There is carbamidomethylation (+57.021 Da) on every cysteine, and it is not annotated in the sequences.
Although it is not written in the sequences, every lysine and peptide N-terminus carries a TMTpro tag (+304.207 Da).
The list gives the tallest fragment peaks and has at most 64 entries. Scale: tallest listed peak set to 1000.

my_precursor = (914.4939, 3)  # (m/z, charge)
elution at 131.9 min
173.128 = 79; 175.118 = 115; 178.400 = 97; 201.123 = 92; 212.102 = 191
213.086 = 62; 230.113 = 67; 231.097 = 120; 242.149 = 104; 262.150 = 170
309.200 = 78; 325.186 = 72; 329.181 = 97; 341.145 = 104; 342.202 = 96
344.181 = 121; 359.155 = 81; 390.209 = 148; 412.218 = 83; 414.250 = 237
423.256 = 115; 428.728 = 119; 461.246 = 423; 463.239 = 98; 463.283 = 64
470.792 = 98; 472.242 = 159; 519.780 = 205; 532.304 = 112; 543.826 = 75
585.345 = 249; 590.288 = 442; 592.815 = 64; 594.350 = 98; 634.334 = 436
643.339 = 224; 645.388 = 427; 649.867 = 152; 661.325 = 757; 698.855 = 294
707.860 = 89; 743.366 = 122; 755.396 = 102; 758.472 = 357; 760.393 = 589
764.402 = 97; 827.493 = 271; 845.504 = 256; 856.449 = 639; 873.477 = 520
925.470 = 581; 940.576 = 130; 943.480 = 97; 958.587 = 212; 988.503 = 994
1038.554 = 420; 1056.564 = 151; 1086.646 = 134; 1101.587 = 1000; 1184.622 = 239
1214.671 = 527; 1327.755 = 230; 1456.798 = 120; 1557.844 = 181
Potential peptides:
1) SAS(ph)LLSLQTELLLDLVAEAQSR (confidence 95%)
PTMs: phosphorylation on S3 | Formula: C110[13C]7H203N28[15N]2O42P | Monoisotopic mass: 2740.4584 Da | Precursor mass error: +0.5 ppm | Matched intensity: 77% | Bonds covered: 19 of 21 | Measured neutral mass: 2740.460 Da
Peaks accounted for: y10 1101.59; y9 988.50; y6 661.33; b5 856.45; y7 760.39; b6-H2O 925.47; y11 1214.67; y8 873.48; y5 590.29; b4-H3PO4 645.39; y4 461.25; b7-H2O 1038.55; b5-H3PO4 758.47; b6-H3PO4 845.50; b8 1184.62; y12 1327.76; b7-H3PO4 958.59; internal-QT-H2O 212.10; y14 1557.84; y2 262.15; internal-LQTE 472.24; b7 1056.56; y3 390.21; b8-H3PO4 1086.65; b4 743.37; internal-TEL 344.18; internal-TE 231.10; y13 1456.80; y8-NH3(2+) 428.73; y1 175.12; b3-H3PO4 532.30; internal-LQ 242.15; internal-QTE-H2O 341.15; internal-SLQ 329.18; b6 943.48; internal-LLD 342.20; internal-LS 201.12; internal-QTE 359.16; internal-LS-CO 173.13; internal-QT 230.11; b2 463.28; internal-TE-H2O 213.09

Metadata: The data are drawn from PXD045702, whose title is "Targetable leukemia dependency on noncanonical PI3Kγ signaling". The biological material was derived from Homo sapiens. Recorded for this sample: extract: phosphopeptide enrichment (Fe-NTA). The protease used was trypsin. The fragmentation method was HCD, and the measurements were made on Orbitrap Fusion Lumos.